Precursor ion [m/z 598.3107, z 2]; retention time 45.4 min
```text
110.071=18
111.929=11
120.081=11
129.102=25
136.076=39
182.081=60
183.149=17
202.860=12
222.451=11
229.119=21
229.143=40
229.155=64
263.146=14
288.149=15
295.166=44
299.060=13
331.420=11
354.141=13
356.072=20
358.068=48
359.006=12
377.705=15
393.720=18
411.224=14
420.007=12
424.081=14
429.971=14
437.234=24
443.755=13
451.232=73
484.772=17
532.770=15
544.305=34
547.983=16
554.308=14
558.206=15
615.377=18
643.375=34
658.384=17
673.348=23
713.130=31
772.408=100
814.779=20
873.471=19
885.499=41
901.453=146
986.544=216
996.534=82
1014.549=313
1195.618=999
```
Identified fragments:
  136.076 imm Y
  182.081 y1
  288.149 b2
  295.166 y2
  377.705 b6-18^2
  451.232 b7^2
  544.305 b4
  615.377 a5
  643.375 b5
  772.408 b6
  901.453 b7
  986.544 a8
  996.534 b8-18
  1014.549 b8
  1195.618 p
Match: RMKQVEELY (prob. 99%)
PTMs: none; Molecular formula: C52H86N14O16S; Calculated mass: 1194.6067 Da; Error: +0.1 ppm; Cleavages seen: 6 of 8; Source protein: Spectrin alpha chain, non-erythrocytic 1 (SPTAN1, Q13813); Residues: 1065-1073; Taxon: Homo sapiens; Residues the ladder does not order: R1-M2, K3-Q4

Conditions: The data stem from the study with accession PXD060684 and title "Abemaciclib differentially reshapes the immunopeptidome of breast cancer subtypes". organism=Homo sapiens. The sample: strain: CAMA-1; material: cell line; health: breast adenocarcinoma (HR+); treatment: abemaciclib. These are peptides measured without any protease digest. Acquisition instrument: LTQ FT.